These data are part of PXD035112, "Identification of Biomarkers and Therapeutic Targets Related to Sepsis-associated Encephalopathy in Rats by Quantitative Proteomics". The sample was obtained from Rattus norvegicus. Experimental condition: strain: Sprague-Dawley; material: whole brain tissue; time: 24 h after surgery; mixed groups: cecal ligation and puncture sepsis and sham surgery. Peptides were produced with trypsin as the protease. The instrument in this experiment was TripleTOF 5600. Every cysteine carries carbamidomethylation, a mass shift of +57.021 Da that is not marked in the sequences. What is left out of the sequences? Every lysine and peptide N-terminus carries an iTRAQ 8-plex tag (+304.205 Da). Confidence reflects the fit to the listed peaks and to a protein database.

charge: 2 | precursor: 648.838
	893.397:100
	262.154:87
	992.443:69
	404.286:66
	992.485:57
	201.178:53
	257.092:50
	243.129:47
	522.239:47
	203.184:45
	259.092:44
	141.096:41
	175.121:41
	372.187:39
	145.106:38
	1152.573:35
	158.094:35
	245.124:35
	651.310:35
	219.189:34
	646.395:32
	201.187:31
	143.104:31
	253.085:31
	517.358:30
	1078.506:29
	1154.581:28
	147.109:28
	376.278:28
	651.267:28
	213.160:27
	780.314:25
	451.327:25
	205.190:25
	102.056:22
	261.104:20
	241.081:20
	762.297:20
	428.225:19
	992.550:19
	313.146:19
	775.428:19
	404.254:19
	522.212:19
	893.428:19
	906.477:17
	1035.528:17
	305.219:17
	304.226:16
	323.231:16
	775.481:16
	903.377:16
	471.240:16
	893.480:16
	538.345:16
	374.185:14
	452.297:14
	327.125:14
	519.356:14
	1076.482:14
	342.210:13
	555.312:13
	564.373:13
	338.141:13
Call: VLEEMESR
Assignment confidence: firm
Could also be: none in contention
Theoretical neutral mass: 1295.6698 Da | Bond coverage: 7 of 7 | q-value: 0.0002 | Protein match: Protein lin-7 homolog C (Lin7c, Q792I0) | Protein positions: 177-184 | Protein's organism: Rattus norvegicus | Residues whose order the peaks leave open: none
Matched peaks: 893.397: y7; 262.154: y2; 404.286: b1; 522.239: y4; 175.121: y1; 158.094: y1-NH3; 245.124: y2-NH3; 646.395: b3; 517.358: b2; 376.278: a1; 651.267: y5; 780.314: y6; 762.297: y6-H2O; 906.477: b5; 1035.528: b6